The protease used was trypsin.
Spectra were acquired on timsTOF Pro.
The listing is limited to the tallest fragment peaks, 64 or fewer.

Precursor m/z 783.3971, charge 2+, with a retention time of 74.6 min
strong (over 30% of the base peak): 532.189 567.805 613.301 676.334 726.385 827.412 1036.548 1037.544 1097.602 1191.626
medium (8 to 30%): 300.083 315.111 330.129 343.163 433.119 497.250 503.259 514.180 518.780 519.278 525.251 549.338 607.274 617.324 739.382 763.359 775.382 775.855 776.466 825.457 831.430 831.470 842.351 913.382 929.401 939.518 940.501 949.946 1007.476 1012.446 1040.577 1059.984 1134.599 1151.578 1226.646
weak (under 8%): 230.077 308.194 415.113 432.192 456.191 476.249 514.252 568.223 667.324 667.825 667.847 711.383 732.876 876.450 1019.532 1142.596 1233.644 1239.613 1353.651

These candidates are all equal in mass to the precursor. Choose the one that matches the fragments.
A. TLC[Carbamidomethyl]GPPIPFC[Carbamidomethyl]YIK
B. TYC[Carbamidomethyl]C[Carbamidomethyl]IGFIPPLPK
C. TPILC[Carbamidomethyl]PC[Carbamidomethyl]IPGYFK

Answer: A
Looking at matched b and y ions, we get 11 for A, 1 for B and 1 for C.

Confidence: 99%
Ion assignments: y6 = 827.412, y7 = 940.501, y8 = 1037.544, y8^2+ = 519.278, y9 = 1134.599, y9^2+ = 567.805, y10 = 1191.626, y11^2+ = 676.334, y12^2+ = 732.876, b4 = 432.192, b7 = 739.382, y11-NH3^2+ = 667.825, a7 = 711.383, int(C[Carbamidomethyl]GP) = 315.111, int(PFC[Carbamidomethyl]Y) = 568.223